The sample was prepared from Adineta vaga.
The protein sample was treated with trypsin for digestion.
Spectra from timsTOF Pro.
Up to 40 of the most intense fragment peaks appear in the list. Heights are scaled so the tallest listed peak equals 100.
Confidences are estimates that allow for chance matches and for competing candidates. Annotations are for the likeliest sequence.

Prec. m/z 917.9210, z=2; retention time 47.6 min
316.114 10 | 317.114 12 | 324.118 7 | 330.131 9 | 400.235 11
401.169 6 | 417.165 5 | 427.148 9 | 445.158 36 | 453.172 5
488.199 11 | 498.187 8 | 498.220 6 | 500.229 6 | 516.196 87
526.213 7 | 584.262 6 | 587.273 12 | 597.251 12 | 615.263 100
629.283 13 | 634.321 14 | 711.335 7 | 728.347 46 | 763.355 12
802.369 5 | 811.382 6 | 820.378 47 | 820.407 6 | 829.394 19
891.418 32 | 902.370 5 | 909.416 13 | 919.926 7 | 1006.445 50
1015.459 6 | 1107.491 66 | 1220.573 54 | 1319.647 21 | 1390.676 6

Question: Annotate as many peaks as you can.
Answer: 634.321 is y6; 763.355 is y7 +E; 820.378 is y8 +G; 891.418 is y9 +A; 1006.445 is y10 +D; 1107.491 is y11 +T; 1220.573 is y12 +L; 1319.647 is y13 +V; 1390.676 is y14 +A; 316.114 is b3 +DAE; 445.158 is b4 +E; 516.196 is b5 +A; 615.263 is b6 +V; 728.347 is b7 +L; 829.394 is b8 +T; 1015.459 is b10 +DA; 400.235 is y4-H2O; 802.369 is y8-H2O; 427.148 is b4-H2O; 498.187 is b5-H2O; 597.251 is b6-H2O; 811.382 is b8-H2O; 417.165 is a4; 488.199 is a5; 330.131 is int. AEE; 401.169 is int. AEEA

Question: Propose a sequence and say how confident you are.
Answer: DAEEAVLTDAGESETAAR - 0.99